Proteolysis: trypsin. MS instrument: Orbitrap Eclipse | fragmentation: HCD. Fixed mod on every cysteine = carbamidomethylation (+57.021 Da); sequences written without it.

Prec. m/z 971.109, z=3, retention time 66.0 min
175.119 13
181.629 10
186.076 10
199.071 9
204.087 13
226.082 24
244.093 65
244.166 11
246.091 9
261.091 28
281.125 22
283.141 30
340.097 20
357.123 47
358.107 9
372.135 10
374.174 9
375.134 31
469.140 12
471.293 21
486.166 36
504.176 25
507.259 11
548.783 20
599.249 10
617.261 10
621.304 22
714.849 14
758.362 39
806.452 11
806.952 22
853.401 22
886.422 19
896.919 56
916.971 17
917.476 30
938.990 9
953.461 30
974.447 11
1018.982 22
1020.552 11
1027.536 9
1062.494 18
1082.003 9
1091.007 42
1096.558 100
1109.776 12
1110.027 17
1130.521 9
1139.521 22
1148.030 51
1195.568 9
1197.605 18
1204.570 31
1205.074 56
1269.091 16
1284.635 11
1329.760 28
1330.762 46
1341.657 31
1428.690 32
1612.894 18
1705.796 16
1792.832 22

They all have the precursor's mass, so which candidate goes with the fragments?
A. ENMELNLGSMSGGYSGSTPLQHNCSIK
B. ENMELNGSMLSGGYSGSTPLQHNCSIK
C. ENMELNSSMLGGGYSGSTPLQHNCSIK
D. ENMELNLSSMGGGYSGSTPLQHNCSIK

(B)

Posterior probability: 0.99
Identified fragments:
| m/z | ion |
|---|---|
| 507.259 | y4 |
| 621.304 | y5 |
| 758.362 | y6 |
| 886.422 | y7 |
| 1096.558 | y9 |
| 548.783 | y9^2 |
| 1197.605 | y10 |
| 1284.635 | y11 |
| 1341.657 | y12 |
| 1428.690 | y13 |
| 714.849 | y13^2 |
| 1705.796 | y16 |
| 853.401 | y16^2 |
| 1792.832 | y17 |
| 896.919 | y17^2 |
| 953.461 | y18^2 |
| 1018.982 | y19^2 |
| 1062.494 | y20^2 |
| 1091.007 | y21^2 |
| 1148.030 | y22^2 |
| 1204.570 | y23^2 |
| 1269.091 | y24^2 |
| 244.093 | b2 |
| 375.134 | b3 |
| 504.176 | b4 |
| 617.261 | b5 |
| 1082.003 | y21-H2O^2 |
| 1139.521 | y22-NH3^2 |
| 1195.568 | y23-H2O^2 |
| 226.082 | b2-H2O |
| 357.123 | b3-H2O |
| 358.107 | b3-NH3 |
| 486.166 | b4-H2O |
| 599.249 | b5-H2O |
| 246.091 | internal NM |
| 261.091 | internal ME |
| 374.174 | internal MEL |
| 1205.074 | y23^2+i |